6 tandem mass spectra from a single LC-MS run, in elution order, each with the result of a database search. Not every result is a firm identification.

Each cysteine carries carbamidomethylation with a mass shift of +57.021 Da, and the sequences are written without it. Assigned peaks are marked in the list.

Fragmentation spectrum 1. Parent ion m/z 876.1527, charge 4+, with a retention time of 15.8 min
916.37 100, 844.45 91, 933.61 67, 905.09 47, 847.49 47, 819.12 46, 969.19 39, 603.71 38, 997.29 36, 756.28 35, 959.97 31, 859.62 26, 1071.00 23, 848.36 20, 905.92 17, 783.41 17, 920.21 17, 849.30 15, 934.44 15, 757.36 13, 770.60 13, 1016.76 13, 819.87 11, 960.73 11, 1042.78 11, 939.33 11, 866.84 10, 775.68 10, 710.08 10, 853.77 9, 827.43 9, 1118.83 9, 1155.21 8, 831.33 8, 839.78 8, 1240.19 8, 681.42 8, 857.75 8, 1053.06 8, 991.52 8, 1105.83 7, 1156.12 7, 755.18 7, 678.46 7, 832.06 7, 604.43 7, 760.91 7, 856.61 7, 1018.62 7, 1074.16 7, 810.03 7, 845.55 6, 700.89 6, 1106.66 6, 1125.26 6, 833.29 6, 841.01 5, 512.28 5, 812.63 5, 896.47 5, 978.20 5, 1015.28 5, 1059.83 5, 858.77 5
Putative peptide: not identified

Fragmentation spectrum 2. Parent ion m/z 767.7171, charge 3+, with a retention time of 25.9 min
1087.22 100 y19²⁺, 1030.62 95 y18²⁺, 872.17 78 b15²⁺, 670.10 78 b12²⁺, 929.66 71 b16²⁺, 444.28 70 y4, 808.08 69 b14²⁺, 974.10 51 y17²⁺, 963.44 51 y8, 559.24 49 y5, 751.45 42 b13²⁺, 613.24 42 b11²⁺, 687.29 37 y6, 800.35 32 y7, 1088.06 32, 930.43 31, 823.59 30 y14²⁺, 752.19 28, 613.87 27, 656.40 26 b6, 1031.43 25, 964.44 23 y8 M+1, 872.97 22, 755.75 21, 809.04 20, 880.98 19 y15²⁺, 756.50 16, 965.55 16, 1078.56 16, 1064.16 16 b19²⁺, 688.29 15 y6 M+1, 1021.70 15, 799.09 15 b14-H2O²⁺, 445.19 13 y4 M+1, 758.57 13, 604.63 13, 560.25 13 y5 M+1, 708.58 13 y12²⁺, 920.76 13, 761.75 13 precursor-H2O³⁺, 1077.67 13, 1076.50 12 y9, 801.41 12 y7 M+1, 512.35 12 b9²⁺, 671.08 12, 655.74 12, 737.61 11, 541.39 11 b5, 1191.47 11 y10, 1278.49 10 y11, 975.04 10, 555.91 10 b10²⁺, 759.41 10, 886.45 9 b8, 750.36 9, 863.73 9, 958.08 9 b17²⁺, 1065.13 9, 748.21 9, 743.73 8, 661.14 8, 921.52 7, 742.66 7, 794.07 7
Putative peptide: KLISVDTEHSDIYLQN[Deamidated]GPDR (98%)

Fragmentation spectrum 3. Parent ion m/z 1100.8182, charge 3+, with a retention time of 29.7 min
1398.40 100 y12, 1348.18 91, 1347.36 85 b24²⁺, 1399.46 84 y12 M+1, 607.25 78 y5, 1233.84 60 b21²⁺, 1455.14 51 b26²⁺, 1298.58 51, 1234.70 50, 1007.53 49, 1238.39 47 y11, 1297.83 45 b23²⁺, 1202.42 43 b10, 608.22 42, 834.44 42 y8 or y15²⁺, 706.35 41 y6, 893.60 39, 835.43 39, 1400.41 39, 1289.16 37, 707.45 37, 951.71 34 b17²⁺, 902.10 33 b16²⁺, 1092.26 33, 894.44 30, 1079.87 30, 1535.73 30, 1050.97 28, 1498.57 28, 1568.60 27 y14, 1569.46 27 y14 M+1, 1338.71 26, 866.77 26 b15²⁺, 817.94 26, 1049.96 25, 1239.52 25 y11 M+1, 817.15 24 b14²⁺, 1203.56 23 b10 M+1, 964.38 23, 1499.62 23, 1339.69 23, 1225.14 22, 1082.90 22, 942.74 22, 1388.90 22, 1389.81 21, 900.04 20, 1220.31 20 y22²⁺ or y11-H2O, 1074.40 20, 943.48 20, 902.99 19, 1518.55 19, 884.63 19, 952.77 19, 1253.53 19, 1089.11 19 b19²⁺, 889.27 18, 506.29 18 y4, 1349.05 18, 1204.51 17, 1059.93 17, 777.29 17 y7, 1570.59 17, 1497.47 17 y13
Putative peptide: LM[Oxidation]DNQNKDQVTTLDVAVCDCEGAVTNCGR picked at isotope +1 (95%)

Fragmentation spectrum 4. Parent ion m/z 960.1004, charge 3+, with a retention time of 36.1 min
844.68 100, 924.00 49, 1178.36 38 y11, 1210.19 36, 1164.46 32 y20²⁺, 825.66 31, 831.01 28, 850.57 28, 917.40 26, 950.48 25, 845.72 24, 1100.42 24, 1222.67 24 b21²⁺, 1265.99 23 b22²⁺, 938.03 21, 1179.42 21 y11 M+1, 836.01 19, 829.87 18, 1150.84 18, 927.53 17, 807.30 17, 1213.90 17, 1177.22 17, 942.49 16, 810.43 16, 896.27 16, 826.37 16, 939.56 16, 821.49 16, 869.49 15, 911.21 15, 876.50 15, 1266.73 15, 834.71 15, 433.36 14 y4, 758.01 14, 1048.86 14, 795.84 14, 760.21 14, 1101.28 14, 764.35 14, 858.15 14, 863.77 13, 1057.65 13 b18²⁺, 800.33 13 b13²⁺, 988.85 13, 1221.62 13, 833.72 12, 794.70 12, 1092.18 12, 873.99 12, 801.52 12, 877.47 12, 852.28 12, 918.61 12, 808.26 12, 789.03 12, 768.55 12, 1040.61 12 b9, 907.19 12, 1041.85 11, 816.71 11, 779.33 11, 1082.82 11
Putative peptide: EGSYIQSM[Oxidation]KPWFEVGDENSGWSAQK picked at isotope +2 (60%)

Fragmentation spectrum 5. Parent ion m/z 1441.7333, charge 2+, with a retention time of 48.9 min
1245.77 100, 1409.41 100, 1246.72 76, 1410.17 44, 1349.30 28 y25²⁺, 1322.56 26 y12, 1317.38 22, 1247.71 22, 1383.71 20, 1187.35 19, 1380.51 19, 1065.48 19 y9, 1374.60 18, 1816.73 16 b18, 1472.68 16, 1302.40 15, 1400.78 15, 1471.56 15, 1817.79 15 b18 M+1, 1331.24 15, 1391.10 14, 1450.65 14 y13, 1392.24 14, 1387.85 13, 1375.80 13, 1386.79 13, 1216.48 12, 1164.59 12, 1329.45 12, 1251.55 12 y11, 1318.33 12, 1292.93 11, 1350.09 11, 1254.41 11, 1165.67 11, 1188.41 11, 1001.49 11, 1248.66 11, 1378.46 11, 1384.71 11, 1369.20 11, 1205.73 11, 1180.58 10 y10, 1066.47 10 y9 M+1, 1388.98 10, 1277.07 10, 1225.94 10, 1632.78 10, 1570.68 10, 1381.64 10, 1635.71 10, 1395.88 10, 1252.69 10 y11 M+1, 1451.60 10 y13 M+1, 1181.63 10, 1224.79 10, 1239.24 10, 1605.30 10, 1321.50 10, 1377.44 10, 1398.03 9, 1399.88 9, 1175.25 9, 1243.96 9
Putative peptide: IAPSFAVESTEDALKAADTIGYPVM[Oxidation]IR picked at isotope +1 (75%) / IAPSFAVESTEDALKAADTIGYP[Oxidation]VMIR picked at isotope +1 (15%)
Too few site-determining ions to place the modification firmly.

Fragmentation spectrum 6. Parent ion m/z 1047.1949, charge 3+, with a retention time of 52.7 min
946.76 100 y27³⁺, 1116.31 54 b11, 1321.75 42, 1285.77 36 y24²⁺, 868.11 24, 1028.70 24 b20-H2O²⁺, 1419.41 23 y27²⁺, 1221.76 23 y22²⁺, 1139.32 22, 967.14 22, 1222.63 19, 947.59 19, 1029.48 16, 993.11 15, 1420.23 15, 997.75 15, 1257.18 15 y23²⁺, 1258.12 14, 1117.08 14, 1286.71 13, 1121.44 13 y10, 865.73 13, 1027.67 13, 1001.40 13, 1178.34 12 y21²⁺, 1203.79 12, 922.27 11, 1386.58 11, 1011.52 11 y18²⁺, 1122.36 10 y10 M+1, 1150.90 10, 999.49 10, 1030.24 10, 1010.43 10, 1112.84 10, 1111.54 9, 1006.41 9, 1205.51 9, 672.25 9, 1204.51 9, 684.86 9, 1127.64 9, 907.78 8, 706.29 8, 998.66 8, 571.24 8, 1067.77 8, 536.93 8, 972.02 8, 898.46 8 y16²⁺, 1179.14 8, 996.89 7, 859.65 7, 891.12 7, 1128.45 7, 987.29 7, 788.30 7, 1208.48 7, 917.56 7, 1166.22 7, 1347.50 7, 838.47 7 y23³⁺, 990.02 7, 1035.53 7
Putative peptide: WNPVAGASGYLILYAPLTEGLAGDEKEM[Oxidation]R picked at isotope +2 (80%)

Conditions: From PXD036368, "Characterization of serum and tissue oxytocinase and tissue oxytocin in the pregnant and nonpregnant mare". The specimen is from Equus caballus. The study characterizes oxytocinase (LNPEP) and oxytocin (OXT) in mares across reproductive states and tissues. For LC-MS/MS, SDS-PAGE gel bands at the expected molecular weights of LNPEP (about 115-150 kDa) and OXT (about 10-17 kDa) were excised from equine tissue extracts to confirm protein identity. The protein sample was treated with trypsin for digestion. The mass spectrometer used for acquisition was Orbitrap Fusion. The fragment scans are low resolution (about ±0.5 m/z).